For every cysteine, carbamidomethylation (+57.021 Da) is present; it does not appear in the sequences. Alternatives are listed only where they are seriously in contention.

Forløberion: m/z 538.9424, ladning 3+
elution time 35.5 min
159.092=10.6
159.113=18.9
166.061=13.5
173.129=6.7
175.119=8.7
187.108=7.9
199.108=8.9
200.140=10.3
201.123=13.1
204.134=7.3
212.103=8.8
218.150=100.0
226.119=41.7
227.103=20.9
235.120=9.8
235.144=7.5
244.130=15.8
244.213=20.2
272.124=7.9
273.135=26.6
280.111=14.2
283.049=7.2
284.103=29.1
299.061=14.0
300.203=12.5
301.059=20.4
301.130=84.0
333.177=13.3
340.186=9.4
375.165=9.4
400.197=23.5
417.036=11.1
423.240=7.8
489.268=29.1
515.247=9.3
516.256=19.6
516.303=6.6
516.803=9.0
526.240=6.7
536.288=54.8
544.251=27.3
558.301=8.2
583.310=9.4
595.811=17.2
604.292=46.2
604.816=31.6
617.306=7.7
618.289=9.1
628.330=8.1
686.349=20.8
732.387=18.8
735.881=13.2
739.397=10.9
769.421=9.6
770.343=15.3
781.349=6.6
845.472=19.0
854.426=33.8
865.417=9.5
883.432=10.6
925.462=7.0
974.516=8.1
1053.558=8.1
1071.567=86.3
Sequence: GSVYHPEIKDGVDAK (prob. 99%)
Precursor mass error: +0.3 ppm; Matched intensity: 73%; Bond coverage: 11 of 14; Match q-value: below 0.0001; Taxon: Entamoeba histolytica; Residues the ladder does not order: G1-S2, G11-V12, A14-K15
What each peak is:
218.150  y2
333.177  y3
489.268  y5
604.292  y6
732.387  y7
845.472  y8
423.240  y8^2+
974.516  y9
1071.567  y10
536.288  y10^2+
604.816  y11^2+
686.349  y12^2+
735.881  y13^2+
244.130  b3
544.251  b5
770.343  b7
883.432  b8
200.140  y2-H2O
201.123  y2-NH3
1053.558  y10-H2O
595.811  y11-H2O^2+
226.119  b3-H2O
526.240  b5-H2O
865.417  b8-H2O
516.256  a5
159.113  internal SV-CO
187.108  internal SV
199.108  internal PE-CO
227.103  internal PE
235.120  internal HP
272.124  internal DGV
273.135  internal YH-CO
301.130  internal YH
340.186  internal PEI
400.197  internal VYH
583.310  internal PEIKD

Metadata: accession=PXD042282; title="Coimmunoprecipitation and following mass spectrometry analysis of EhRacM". The sample derives from Entamoeba histolytica HM-1:IMSS. Experimental condition: strain: HM-1:IMSS; material: trophozoites; genotype: empty vector (pEhEx-HA mock); treatment: DSP crosslinking; medium: BIS medium; extract: anti-HA co-immunoprecipitation eluate. Enzyme: trypsin. MS/MS acquired on Orbitrap Fusion Lumos.